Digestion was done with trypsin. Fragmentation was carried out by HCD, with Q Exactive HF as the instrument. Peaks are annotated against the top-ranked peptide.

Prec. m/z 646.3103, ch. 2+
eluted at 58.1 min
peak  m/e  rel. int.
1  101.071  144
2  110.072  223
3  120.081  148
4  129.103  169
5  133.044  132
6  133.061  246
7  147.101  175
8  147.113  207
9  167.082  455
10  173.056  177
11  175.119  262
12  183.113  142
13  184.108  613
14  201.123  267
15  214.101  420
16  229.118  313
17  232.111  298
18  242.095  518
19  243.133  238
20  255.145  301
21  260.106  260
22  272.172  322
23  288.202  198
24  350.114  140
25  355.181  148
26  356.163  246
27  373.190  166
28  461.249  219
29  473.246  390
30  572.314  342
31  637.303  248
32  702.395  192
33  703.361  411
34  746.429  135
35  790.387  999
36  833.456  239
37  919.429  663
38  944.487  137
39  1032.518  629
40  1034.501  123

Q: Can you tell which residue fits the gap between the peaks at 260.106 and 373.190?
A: Observed difference: 113.084. Matching residue: leucine or isoleucine (L/I). Residue mass: 113.084.

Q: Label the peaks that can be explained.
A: {"y7+": 790.39, "y8+": 919.43, "y9+": 1032.52, "b2-H2O+": 242.10, "y6+": 703.36, "y4+": 473.25, "y5+": 572.31, "y2+": 272.17, "y2-NH3+": 255.15, "a2+": 232.11, "y1+": 175.12, "b2+": 260.11, "prec-H2O++": 637.30, "b3-NH3+": 356.16, "internal-LE": 243.13, "b3+": 373.19, "b3-H2O+": 355.18, "a1+": 101.07}

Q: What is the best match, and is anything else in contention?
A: QMLESMVSNPR, probability 0.99

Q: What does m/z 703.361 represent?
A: The identity of the m/z 703.361 peak is y6+: the last 6 residues (MVSNPR), charge 1+.